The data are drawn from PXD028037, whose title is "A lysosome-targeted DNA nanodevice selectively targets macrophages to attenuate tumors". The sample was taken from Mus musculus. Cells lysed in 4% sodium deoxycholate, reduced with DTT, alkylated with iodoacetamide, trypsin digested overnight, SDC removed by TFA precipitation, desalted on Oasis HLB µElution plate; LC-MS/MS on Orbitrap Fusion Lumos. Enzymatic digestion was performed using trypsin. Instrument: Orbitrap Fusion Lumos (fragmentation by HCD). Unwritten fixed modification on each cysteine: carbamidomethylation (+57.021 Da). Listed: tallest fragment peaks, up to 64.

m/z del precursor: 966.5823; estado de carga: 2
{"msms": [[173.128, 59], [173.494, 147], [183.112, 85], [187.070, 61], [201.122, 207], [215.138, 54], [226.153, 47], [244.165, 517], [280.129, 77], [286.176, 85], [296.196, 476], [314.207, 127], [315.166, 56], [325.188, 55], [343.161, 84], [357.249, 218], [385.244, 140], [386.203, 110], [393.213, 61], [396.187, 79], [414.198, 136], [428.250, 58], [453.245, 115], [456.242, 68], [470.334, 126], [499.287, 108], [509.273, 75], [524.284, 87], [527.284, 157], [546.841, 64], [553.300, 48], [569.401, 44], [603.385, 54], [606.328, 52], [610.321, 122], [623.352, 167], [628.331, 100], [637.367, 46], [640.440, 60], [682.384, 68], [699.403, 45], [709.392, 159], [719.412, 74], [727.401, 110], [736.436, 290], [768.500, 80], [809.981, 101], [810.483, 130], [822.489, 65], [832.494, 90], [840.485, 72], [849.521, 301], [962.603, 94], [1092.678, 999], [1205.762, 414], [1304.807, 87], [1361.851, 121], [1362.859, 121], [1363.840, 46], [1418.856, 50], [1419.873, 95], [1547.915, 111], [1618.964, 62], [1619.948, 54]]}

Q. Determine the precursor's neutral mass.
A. 1931.150 Da. Working: subtract the proton mass 1.00728 from the m/z, then multiply by 2.

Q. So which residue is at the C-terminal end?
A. It is lysine (K).

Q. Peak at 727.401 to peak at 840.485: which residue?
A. A gap of 113.084 fits leucine or isoleucine (L/I), residue mass 113.084.

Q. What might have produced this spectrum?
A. {"VTIAQ[+0.9840]GGVLPNIQAVLLPK": "98%"}

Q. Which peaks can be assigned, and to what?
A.
a2: 173.128
b2-H2O: 183.112
internal Q[+0.9840]G: 187.070
b2: 201.122
internal TI: 215.138
y2-H2O: 226.153
y2: 244.165
internal TIA: 286.176
b3-H2O: 296.196
b3: 314.207
internal LPN: 325.188
internal Q[+0.9840]GGV: 343.161
y3: 357.249
b4: 385.244
internal PNIQ: 453.245
y4: 470.334
internal PNIQA: 524.284
y10++: 546.841
b6-H2O: 553.300
y5: 569.401
y11++: 603.385
b7-H2O: 610.321
internal PNIQAV: 623.352
b7: 628.331
y6: 640.440
a8: 699.403
b8-H2O: 709.392
b8: 727.401
y7: 768.500
y16++: 809.981
y16++ iso1: 810.483
b9: 840.485
y10: 1092.678
y11: 1205.762
y13: 1361.851
y13 iso1: 1362.859
y15: 1547.915
y16: 1618.964

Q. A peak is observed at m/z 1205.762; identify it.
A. Ion y11 is the peak at m/z 1205.762: the last 11 residues (LPNIQAVLLPK), charge 1+.

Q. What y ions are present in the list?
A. y2, y3, y4, y5, y6, y7, y10, y11, y13, y15 and y16.

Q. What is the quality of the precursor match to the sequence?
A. The theoretical value, m/z 966.5801, yields a relative error of +2.3 ppm.